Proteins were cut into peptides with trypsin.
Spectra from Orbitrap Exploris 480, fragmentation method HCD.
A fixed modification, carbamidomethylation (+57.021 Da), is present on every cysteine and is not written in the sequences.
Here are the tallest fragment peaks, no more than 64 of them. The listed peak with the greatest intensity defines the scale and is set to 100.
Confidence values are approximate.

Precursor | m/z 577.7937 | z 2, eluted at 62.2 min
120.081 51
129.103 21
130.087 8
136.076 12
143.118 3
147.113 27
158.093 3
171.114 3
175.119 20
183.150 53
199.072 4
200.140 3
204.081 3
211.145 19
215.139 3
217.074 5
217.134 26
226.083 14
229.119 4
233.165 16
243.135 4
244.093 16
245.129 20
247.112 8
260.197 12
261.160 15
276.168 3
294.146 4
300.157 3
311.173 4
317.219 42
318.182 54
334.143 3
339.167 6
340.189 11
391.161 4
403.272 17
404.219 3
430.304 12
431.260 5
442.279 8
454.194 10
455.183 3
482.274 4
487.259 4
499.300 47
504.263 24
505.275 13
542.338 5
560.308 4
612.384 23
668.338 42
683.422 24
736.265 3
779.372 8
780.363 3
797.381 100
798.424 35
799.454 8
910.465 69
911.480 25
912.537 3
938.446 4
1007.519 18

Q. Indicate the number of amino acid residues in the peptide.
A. Residues: 9.

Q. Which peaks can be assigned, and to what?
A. 175.119 (y_1 +R), 276.168 (y_2 +T), 505.275 (y_4 +TQ), 668.338 (y_5 +Y), 797.381 (y_6 +E), 910.465 (y_7 +I), 1007.519 (y_8 +P), 504.263 (y_8++), 245.129 (b_2 +FP), 487.259 (b_4 +IE), 158.093 (y_1-NH3), 779.372 (y_6-H2O), 217.134 (a_2), 183.150 (int PI-CO), 211.145 (int PI), 215.139 (int IE-CO), 243.135 (int IE), 340.189 (int PIE), 120.081 (Imm-F), 136.076 (Imm-Y)

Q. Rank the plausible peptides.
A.
* FPIEYTQTR - 0.90

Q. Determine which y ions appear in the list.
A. y1, y2, y4, y5, y6, y7 and y8.

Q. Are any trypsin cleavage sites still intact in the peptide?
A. Count: 0.

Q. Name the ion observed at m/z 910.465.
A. m/z 910.465 represents y_7, namely the last 7 residues (IEYTQTR), charge 1+.